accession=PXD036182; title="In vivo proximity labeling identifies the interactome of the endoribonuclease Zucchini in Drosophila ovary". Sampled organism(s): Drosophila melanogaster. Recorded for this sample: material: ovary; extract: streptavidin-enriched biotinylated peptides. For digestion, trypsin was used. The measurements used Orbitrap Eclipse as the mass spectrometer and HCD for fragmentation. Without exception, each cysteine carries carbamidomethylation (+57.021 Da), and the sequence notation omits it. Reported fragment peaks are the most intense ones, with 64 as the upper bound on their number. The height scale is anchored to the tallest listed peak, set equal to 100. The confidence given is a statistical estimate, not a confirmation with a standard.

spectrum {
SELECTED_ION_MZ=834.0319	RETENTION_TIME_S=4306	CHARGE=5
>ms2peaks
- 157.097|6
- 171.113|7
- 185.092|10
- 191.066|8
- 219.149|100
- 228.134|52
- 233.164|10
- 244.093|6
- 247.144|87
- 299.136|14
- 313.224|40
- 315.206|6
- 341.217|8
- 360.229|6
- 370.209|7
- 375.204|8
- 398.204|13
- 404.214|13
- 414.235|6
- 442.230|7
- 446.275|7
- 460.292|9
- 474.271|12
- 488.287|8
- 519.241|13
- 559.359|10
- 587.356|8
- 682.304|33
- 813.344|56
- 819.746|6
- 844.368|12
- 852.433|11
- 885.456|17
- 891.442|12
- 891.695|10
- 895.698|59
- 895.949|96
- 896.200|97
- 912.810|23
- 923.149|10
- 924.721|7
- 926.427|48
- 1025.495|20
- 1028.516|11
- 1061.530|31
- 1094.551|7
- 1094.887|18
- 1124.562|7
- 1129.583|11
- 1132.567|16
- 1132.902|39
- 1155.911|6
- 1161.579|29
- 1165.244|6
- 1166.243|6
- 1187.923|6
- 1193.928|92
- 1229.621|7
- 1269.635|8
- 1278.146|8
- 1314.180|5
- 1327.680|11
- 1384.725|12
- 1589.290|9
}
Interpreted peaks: y3 +QEK 404.214; y4 +D 519.241; y5 +Y 682.304; y6 +M 813.344; y7 +I 926.427; y8 +V 1025.495; y9 +V 1124.562; y22(3+) 912.810; y26(3+) 1061.530; y27(3+) +V 1094.551; y28(3+) +N 1132.567; y29(3+) +S 1161.579; y30(3+) +P 1193.928; y33(3+) +GGL 1269.635; b2 +VF 247.144; b3 +L 360.229; b5 +GG 474.271; b6 +L 587.356; a2 219.149; a5 446.275; a6 559.359; int. PS-CO 157.097; int. LG 171.113; int. PS 185.092; int. LGG 228.134; int. DQ 244.093; int. PSN 299.136; int. LGGL 341.217; int. FLGG 375.204; int. PSNV 398.204; y27(3+) isotope 1094.887; y28(3+) isotope 1132.902
Peptide matches: {"VFLGGLPSNVTETDLRTFFNRYGKVTEVVIMYDQEK": "90%"}
Monoisotopic mass: 4165.1194 Da | Bond coverage: 16 of 35